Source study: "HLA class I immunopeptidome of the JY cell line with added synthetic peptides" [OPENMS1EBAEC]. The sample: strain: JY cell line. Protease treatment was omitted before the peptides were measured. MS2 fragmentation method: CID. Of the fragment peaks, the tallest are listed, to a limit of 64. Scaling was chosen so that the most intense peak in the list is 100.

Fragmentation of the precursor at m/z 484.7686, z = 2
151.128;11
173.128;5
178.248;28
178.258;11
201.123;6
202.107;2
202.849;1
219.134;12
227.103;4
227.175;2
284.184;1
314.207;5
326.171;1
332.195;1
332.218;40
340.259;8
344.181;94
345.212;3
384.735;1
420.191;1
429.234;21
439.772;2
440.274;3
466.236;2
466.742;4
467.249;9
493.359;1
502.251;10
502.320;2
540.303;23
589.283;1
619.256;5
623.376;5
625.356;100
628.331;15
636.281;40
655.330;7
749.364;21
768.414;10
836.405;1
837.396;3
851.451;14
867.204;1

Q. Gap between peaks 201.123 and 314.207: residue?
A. A difference of 113.084 is observed; it matches leucine or isoleucine (L/I), residue mass 113.084.

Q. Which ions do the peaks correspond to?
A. y3+ (344.181); y5+ (540.303); y6+ (655.330); y7+ (768.414); b2+ (201.123); b3+ (314.207); b4+ (429.234); b6+ (625.356); b8+ (851.451); y3-H2O+ (326.171); a2+ (173.128); internal PE (227.103); internal LL (227.175)

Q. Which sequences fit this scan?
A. SLLDPVPEV [0.99]

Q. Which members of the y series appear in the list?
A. y3, y5, y6 and y7.

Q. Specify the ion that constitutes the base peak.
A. It is b6+ at m/z 625.356: the first 6 residues (SLLDPV), charge 1+.